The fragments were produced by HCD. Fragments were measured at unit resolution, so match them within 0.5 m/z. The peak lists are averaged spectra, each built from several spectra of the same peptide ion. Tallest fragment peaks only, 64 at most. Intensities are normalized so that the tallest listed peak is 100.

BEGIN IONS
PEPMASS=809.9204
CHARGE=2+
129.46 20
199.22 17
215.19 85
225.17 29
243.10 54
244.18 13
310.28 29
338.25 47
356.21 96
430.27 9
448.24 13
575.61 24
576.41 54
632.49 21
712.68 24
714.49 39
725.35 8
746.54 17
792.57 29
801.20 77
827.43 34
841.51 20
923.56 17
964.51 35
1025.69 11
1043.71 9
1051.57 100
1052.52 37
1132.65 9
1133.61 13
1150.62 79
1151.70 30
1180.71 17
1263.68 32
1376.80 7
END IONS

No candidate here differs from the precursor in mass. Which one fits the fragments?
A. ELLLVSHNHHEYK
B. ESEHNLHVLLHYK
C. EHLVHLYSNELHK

Candidate A. Matched b and y fragment ions: 15 for A, 1 for B and 0 for C.

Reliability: firm, 99%
Labelled peaks:
- 1051.57: y8
- 356.21: b3
- 215.19: a2
- 1150.62: y9
- 801.20: precursor-H2O^2
- 576.41: y4
- 243.10: b2
- 338.25: b3-H2O
- 1052.52: y8 13C
- 964.51: y7
- 827.43: y6
- 1263.68: y10
- 1151.70: y9 13C
- 792.57: b7
- 225.17: b2-H2O
- 310.28: y2
- 632.49: y10^2
- 1180.71: b10
- 1133.61: y9-NH3
- 1025.69: b9-H2O
- 1043.71: b9
- 1132.65: y9-H2O
- 1376.80: y11